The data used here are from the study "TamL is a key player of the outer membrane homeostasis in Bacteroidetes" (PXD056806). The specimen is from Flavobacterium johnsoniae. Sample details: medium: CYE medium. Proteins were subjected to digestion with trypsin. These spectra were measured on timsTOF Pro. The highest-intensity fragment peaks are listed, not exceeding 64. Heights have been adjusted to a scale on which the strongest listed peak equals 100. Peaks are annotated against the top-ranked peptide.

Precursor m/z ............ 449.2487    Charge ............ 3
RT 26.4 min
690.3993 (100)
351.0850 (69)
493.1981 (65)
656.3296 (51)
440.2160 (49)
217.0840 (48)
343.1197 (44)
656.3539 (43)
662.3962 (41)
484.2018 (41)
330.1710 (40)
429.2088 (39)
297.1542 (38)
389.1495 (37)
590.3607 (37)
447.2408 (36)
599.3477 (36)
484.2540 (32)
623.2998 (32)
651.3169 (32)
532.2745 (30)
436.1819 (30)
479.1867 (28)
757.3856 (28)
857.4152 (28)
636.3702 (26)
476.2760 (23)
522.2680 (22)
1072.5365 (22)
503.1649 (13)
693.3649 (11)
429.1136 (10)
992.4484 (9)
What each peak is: 476.28: y4, 690.40: y6 +TI, 429.21: b5, 656.33: b7 +QV, 757.39: b8 +T, 1072.54: y10-NH3, 297.15: b4-NH3
Proposed peptides:
1. AGKGDQVTISEIK | 90%
Mods: none
Molecular formula: C57H100N16O21
Theoretical neutral mass: 1344.7249 Da
Bond coverage: 4 of 12